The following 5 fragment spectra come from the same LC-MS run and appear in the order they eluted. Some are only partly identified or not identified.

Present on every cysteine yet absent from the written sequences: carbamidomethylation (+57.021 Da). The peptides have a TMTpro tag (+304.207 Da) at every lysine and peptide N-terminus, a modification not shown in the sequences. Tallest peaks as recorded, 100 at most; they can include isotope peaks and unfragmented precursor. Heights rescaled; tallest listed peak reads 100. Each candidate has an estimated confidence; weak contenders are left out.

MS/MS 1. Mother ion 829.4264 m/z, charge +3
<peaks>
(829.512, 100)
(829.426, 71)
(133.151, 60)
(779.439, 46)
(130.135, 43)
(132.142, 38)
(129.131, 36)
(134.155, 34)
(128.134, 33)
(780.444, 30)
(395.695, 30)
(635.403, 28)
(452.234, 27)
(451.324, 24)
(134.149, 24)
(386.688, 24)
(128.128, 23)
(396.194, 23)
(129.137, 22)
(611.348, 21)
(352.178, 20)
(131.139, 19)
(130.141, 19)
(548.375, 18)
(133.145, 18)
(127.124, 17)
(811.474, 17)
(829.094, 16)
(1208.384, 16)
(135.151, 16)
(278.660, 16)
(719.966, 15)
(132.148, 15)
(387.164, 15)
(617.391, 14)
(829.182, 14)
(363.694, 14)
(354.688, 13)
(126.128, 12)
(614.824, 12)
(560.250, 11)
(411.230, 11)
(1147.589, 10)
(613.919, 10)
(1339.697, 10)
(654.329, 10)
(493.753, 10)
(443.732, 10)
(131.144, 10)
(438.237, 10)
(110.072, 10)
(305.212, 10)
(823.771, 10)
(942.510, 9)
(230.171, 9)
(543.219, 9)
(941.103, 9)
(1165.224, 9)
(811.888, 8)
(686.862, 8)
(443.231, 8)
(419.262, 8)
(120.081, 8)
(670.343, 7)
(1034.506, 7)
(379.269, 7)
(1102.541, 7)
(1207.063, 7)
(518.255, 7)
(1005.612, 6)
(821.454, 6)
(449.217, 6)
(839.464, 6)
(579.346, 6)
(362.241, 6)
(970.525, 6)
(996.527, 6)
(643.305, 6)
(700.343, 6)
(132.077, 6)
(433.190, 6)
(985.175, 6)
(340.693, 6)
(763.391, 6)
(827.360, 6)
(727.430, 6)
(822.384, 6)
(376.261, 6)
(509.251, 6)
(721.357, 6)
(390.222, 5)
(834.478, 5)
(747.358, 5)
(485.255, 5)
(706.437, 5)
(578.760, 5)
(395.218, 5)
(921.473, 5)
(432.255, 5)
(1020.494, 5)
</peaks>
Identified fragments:
| m/z | ion |
|---|---|
| 451.324 | y1 +K |
| 611.348 | y2 +C |
| 779.439 | y4 +PA |
| 390.222 | y4^2+ |
| 362.241 | b1 +G |
| 419.262 | b2 +G |
| 278.660 | b3^2+ +H |
| 352.178 | b4^2+ +M(ox) |
| 395.695 | b5^2+ +S |
| 452.234 | b6^2+ +L |
| 1034.506 | b7 +M |
| 1147.589 | b8 +L |
| 386.688 | b5-H2O^2+ |
| 839.464 | b6-CH4SO |
| 443.231 | b6-H2O^2+ |
| 829.094 | precursor^3+ |
| 110.072 | imm H |
| 305.212 | whole tag |
| 126.128 | reporter |
| 127.124 | reporter |
| 128.128 | reporter |
| 128.134 | reporter |
| 129.131 | reporter |
| 129.137 | reporter |
| 130.135 | reporter |
| 130.141 | reporter |
| 131.139 | reporter |
| 131.144 | reporter |
| 132.142 | reporter |
| 132.148 | reporter |
| 133.145 | reporter |
| 133.151 | reporter |
| 134.149 | reporter |
| 134.155 | reporter |
| 135.151 | reporter |
| 396.194 | b5^2+ iso1 |
| 443.732 | b6-H2O^2+ iso1 |
| 780.444 | y4 iso1 |
| 829.426 | precursor^3+ iso1 |
Matches:
1. GGHM(ox)SLMLPGYNQPACK with an M+1 precursor (firm)
Cleavages seen: 11 of 16

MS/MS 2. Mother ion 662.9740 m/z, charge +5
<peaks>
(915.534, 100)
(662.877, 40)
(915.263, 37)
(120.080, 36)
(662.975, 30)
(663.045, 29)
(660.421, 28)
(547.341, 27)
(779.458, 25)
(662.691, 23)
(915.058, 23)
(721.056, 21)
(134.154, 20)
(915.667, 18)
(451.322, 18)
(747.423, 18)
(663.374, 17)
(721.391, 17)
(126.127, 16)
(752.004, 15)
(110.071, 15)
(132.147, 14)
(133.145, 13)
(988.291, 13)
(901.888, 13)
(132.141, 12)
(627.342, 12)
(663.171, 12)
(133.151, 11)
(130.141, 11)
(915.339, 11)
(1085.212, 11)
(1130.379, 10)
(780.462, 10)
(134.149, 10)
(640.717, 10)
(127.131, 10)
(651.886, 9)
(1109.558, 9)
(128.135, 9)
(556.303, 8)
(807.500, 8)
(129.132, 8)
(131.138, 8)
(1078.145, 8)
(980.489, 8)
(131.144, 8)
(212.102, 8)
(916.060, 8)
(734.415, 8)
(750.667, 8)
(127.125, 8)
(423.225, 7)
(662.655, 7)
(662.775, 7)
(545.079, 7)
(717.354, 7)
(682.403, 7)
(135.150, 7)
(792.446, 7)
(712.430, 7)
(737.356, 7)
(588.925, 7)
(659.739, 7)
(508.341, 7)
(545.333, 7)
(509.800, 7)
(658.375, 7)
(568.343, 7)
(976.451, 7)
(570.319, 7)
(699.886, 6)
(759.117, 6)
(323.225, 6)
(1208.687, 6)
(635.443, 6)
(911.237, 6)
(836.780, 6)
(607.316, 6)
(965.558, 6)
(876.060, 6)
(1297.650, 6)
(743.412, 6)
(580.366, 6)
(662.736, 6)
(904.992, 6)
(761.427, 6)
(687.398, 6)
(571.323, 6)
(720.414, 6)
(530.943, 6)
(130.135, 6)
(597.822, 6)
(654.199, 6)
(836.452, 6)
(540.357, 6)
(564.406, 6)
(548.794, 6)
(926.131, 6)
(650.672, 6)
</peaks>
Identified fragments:
| m/z | ion |
|---|---|
| 451.322 | y1 +K |
| 508.341 | y2 +G |
| 682.403 | y4 +SS |
| 779.458 | y5 +P |
| 699.886 | y11^2+ |
| 904.992 | y15^2+ |
| 721.056 | y18^3+ +PVR |
| 792.446 | y20^3+ +TL |
| 547.341 | b2 +IE |
| 660.421 | b3 +I |
| 807.500 | b4 +F |
| 662.775 | precursor^5+ |
| 110.071 | imm H |
| 120.080 | imm F |
| 126.127 | reporter |
| 127.125 | reporter |
| 127.131 | reporter |
| 128.135 | reporter |
| 129.132 | reporter |
| 130.135 | reporter |
| 130.141 | reporter |
| 131.138 | reporter |
| 131.144 | reporter |
| 132.141 | reporter |
| 132.147 | reporter |
| 133.145 | reporter |
| 133.151 | reporter |
| 134.149 | reporter |
| 134.154 | reporter |
| 135.150 | reporter |
| 662.975 | precursor^5+ iso1 |
| 663.171 | precursor^5+ iso2 |
| 663.374 | precursor^5+ iso3 |
| 721.391 | y18^3+ iso1 |
| 780.462 | y5 iso1 |
Matches:
1. IEIFQTLPVREPSPPSIHGQPSSGK with an M+1 precursor (firm)
Cleavages seen: 11 of 24

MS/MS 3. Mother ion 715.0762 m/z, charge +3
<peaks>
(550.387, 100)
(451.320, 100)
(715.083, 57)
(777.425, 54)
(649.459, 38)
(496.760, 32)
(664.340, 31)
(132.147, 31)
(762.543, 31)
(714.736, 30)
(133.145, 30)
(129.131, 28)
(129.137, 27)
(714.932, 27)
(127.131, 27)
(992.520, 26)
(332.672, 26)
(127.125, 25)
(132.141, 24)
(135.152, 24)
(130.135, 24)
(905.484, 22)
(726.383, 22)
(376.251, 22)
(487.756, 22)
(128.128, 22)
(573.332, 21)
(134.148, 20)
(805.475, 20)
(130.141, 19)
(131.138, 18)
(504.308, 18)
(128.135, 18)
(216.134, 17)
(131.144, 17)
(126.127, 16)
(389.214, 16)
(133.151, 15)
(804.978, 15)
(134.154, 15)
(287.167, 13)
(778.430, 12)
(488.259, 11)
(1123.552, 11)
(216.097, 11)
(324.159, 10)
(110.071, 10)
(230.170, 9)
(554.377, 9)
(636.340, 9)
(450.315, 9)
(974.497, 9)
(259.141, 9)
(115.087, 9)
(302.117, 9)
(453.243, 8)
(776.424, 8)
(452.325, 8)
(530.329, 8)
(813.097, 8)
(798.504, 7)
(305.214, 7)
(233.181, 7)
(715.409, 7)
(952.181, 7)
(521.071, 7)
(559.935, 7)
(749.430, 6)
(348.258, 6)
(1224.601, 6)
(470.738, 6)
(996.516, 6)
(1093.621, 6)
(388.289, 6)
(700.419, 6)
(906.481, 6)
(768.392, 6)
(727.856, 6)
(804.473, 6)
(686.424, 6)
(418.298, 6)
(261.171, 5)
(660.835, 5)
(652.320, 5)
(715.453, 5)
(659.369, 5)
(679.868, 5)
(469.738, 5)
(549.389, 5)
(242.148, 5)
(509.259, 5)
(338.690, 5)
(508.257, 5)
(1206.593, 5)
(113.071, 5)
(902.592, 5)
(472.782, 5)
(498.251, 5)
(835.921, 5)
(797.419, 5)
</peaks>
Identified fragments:
| m/z | ion |
|---|---|
| 451.320 | y1 +K |
| 550.387 | y2 +V |
| 649.459 | y3 +V |
| 762.543 | y4 +L |
| 376.251 | b1 +A |
| 504.308 | b2 +Q |
| 664.340 | b3 +C |
| 777.425 | b4 +I |
| 905.484 | b5 +Q |
| 992.520 | b6 +S |
| 1123.552 | b7 +M |
| 1224.601 | b8 +T |
| 974.497 | b6-H2O |
| 1206.593 | b8-H2O |
| 348.258 | a1 |
| 636.340 | a3 |
| 749.430 | a4 |
| 216.097 | int QS |
| 242.148 | int IQ |
| 305.214 | whole tag |
| 126.127 | reporter |
| 127.125 | reporter |
| 127.131 | reporter |
| 128.128 | reporter |
| 128.135 | reporter |
| 129.131 | reporter |
| 129.137 | reporter |
| 130.135 | reporter |
| 130.141 | reporter |
| 131.138 | reporter |
| 131.144 | reporter |
| 132.141 | reporter |
| 132.147 | reporter |
| 133.145 | reporter |
| 133.151 | reporter |
| 134.148 | reporter |
| 134.154 | reporter |
| 135.152 | reporter |
| 452.325 | y1 iso1 |
| 778.430 | b4 iso1 |
| 906.481 | b5 iso1 |
Matches:
1. AQCIQSMTRLVVK with an M+1 precursor (good)
Cleavages seen: 12 of 12

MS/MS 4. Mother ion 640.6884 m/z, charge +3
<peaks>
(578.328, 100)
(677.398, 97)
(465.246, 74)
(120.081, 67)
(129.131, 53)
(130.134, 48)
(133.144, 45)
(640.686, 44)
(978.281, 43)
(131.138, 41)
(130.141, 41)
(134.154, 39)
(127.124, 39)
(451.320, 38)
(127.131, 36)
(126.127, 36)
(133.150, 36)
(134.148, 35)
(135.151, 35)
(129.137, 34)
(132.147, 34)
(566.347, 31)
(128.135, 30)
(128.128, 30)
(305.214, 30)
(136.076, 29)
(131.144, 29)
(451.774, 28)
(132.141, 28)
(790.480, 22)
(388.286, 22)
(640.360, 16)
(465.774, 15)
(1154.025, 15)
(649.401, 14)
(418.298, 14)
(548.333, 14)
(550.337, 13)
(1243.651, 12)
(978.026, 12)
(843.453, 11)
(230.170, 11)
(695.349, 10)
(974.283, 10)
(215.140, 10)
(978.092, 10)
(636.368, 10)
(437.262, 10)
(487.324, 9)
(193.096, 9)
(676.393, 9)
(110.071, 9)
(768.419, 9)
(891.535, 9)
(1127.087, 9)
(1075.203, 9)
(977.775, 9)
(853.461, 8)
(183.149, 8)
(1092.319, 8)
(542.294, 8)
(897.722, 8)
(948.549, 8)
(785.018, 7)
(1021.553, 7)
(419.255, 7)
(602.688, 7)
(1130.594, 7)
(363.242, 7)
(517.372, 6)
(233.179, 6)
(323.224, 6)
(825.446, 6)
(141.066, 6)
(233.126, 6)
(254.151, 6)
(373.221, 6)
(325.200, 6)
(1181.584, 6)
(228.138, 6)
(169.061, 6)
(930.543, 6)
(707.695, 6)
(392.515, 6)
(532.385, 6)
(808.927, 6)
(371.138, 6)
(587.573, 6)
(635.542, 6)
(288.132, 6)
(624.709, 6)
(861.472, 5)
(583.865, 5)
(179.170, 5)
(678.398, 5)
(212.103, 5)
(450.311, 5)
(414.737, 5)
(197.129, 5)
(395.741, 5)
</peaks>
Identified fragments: -
Matches: unidentified

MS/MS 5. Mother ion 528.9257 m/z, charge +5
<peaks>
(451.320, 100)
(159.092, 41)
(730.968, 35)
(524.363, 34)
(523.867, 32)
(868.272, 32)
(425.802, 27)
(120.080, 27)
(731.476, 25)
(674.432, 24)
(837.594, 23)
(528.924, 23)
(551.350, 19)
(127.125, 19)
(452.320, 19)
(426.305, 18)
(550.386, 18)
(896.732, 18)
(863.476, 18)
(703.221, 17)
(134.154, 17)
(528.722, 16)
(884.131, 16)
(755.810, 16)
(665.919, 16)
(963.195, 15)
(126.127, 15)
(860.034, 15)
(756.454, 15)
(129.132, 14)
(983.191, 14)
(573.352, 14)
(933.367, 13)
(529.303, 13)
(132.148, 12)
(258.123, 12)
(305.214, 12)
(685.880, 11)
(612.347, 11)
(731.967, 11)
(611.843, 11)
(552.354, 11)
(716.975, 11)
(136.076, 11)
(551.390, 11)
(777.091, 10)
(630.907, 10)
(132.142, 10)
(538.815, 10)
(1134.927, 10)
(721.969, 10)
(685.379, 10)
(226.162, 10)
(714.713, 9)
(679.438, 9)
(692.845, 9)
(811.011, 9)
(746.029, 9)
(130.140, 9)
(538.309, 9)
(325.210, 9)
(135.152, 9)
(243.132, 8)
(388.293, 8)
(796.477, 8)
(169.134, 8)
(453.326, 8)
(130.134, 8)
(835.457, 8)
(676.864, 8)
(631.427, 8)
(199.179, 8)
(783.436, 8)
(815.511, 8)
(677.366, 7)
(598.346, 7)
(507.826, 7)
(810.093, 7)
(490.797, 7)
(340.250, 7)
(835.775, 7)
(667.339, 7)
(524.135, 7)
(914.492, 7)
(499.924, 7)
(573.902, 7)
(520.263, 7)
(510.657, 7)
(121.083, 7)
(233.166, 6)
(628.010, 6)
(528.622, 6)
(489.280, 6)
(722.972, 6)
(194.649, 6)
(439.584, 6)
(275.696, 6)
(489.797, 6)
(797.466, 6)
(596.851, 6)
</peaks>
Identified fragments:
| m/z | ion |
|---|---|
| 451.320 | y1 +K |
| 226.162 | y1^2+ |
| 550.386 | y2 +V |
| 275.696 | y2^2+ |
| 679.438 | y3 +E |
| 425.802 | b2^2+ +IK |
| 523.867 | b4^2+ +PV |
| 630.907 | b6^2+ +VD |
| 674.432 | b7^2+ +S |
| 730.968 | b8^2+ +L |
| 665.919 | b7-NH3^2+ |
| 721.969 | b8-H2O^2+ |
| 815.511 | b9-NH3^2+ |
| 159.092 | imm W |
| 305.214 | whole tag |
| 126.127 | reporter |
| 127.125 | reporter |
| 129.132 | reporter |
| 130.134 | reporter |
| 130.140 | reporter |
| 132.142 | reporter |
| 132.148 | reporter |
| 134.154 | reporter |
| 135.152 | reporter |
| 426.305 | b2^2+ iso1 |
| 452.320 | y1 iso1 |
| 453.326 | y1 iso2 |
| 551.390 | y2 iso1 |
| 731.476 | b8^2+ iso1 |
Matches:
1. IKPVVDSLWALEEVK with an M+2 precursor (firm)
Cleavages seen: 8 of 14

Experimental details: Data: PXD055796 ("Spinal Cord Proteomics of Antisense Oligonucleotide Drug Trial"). The sample originates from Homo sapiens. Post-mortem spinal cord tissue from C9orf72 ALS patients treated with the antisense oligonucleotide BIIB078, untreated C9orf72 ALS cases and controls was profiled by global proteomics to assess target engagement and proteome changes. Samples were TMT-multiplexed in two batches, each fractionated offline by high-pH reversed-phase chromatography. Proteins were digested with trypsin. The instrument was Orbitrap Astral, and the fragmentation method was HCD.